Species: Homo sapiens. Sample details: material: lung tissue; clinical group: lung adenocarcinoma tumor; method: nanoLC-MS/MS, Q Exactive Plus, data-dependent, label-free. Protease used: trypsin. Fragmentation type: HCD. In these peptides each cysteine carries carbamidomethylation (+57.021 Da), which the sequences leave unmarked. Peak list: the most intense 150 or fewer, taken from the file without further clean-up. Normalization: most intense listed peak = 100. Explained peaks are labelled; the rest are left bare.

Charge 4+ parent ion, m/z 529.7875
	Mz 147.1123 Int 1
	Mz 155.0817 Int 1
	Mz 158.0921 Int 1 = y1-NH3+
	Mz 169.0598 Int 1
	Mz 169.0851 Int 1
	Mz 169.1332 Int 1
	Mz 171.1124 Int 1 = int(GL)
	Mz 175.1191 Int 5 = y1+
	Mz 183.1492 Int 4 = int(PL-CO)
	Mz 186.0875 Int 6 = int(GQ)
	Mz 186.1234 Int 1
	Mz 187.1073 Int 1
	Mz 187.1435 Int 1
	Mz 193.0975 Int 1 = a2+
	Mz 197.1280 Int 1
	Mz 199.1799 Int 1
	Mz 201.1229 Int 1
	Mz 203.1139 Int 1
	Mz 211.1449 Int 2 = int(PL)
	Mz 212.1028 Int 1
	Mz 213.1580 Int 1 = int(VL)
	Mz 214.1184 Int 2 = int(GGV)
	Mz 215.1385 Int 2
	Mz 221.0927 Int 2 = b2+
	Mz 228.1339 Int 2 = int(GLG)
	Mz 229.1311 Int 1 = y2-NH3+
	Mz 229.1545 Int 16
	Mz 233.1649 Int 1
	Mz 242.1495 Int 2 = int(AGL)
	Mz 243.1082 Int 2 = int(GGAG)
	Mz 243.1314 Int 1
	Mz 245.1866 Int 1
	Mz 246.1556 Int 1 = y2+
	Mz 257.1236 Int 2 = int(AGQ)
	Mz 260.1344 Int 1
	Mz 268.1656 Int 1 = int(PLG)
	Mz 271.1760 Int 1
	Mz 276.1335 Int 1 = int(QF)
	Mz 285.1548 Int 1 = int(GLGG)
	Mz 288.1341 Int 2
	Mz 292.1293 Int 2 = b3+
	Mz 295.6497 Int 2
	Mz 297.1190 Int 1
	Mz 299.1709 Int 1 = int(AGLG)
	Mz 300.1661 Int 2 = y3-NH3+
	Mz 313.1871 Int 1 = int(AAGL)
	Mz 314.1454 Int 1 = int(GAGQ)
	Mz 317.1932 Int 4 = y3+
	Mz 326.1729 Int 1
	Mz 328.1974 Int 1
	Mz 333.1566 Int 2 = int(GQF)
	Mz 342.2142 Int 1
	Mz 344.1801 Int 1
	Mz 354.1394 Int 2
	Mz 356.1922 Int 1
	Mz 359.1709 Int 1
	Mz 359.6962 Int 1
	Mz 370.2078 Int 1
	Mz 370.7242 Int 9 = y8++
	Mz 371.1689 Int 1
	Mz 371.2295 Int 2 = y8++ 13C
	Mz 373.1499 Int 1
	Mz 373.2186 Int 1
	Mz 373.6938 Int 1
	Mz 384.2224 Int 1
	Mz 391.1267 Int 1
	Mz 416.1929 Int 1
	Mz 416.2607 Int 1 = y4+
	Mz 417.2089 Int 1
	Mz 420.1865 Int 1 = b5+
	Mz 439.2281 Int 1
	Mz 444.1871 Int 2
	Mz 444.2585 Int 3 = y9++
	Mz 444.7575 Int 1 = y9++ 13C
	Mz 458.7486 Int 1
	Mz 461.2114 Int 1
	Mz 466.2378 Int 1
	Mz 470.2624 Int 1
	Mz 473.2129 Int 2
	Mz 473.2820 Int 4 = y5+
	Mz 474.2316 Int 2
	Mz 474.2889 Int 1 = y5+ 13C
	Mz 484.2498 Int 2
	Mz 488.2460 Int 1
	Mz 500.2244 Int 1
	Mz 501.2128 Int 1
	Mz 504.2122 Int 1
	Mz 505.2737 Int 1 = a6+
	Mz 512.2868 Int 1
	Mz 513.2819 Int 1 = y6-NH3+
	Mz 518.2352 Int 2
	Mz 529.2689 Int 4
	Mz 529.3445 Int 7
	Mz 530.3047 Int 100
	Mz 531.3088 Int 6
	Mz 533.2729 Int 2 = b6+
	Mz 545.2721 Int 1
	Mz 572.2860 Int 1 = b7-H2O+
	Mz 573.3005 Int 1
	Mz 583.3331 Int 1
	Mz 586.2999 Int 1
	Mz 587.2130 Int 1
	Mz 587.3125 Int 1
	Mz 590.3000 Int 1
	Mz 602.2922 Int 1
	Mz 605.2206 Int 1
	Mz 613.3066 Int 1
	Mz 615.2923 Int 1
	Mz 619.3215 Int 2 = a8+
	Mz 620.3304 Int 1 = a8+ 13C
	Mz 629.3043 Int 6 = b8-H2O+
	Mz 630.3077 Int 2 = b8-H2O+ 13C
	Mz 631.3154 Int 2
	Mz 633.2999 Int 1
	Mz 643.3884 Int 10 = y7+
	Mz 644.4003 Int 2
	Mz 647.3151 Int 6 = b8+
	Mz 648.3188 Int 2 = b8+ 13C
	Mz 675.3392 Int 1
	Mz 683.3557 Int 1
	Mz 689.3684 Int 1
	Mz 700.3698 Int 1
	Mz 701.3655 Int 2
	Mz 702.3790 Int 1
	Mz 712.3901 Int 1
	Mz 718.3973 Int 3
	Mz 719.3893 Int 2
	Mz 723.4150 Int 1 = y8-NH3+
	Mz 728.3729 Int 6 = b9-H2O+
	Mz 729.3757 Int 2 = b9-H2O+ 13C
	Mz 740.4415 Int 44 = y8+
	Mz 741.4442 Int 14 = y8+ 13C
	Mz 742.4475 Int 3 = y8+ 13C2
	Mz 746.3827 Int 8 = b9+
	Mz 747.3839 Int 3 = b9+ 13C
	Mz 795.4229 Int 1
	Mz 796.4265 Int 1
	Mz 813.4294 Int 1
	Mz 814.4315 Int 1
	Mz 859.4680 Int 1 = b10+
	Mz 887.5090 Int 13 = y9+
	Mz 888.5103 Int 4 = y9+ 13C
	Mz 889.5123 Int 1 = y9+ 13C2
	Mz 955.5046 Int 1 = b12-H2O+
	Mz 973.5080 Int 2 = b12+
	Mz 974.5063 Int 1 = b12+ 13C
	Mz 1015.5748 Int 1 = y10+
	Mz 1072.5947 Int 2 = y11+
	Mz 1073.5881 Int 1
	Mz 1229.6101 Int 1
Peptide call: YGAAGLGGVLGGAGQFPLGGVAAR [0.99]
PTMs: none | Elemental formula: C95H150N28O27 | Mass error: -0.8 ppm | Share of listed intensity explained: 49% | Protein: Elastin (ELN, P15502) | Order not shown by the fragments: Y1-G2, A4-G5, L18-G19